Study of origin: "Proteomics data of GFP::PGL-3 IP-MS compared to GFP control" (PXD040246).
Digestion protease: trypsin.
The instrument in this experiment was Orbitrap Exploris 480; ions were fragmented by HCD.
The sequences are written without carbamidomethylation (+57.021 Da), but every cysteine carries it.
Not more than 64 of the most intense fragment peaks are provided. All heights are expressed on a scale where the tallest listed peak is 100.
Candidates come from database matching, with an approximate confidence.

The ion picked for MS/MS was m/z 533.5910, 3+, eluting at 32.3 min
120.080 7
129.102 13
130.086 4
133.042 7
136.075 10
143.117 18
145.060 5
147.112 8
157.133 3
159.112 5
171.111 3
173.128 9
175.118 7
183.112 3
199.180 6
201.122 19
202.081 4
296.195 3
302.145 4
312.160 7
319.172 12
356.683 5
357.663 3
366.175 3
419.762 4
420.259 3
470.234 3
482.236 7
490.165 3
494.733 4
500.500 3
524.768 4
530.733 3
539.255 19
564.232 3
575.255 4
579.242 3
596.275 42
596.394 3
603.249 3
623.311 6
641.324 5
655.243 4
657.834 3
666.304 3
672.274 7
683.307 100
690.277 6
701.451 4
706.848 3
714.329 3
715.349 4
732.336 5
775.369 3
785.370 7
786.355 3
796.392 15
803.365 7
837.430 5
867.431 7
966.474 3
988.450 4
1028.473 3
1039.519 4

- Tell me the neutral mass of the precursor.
  Neutral mass: 1597.751 Da; formula: (m/z − 1.00728) × 3.

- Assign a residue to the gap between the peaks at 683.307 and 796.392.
  With a residue mass of 113.084, leucine or isoleucine (L/I) matches the gap of 113.085.

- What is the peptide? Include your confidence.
  1. ISIGGGSCAISGGYGSR	almost certain

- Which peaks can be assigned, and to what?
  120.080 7 ?
129.102 13 ?
130.086 4 ?
133.042 7 C(cam) immonium
136.075 10 Y immonium
143.117 18 IG-CO internal
145.060 5 GS internal
147.112 8 ?
157.133 3 ?
159.112 5 ?
171.111 3 IG internal
173.128 9 a(2)
175.118 7 y(1)
183.112 3 b(2)-H2O
199.180 6 ?
201.122 19 b(2)
202.081 4 GGS internal
296.195 3 b(3)-H2O
302.145 4 y(3)-NH3
312.160 7 ?
319.172 12 y(3)
356.683 5 ?
357.663 3 ?
366.175 3 ?
419.762 4 ?
420.259 3 ?
470.234 3 ?
482.236 7 y(4)
490.165 3 ?
494.733 4 ?
500.500 3 ?
524.768 4 ?
530.733 3 ?
539.255 19 y(5)
564.232 3 ?
575.255 4 ?
579.242 3 y(6)-NH3
596.275 42 y(6)
596.394 3 ?
603.249 3 ?
623.311 6 ?
641.324 5 ?
655.243 4 ?
657.834 3 ?
666.304 3 ?
672.274 7 ?
683.307 100 y(7)
690.277 6 ?
701.451 4 ?
706.848 3 ?
714.329 3 b(8)-H2O
715.349 4 ?
732.336 5 b(8)
775.369 3 a(9)
785.370 7 b(9)-H2O
786.355 3 ?
796.392 15 y(8)
803.365 7 b(9)
837.430 5 ?
867.431 7 y(9)
966.474 3 ?
988.450 4 ?
1028.473 3 ?
1039.519 4 ?

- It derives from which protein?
  Keratin, type II cytoskeletal 6A (KRT6A, P02538, Homo sapiens), residues 70 to 86 (shared; other genes: 1).

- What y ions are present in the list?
  y1, y3, y4, y5, y6, y7, y8 and y9.

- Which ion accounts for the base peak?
  That peak, m/z 683.307, is y(7): the last 7 residues (SGGYGSR), charge 1+.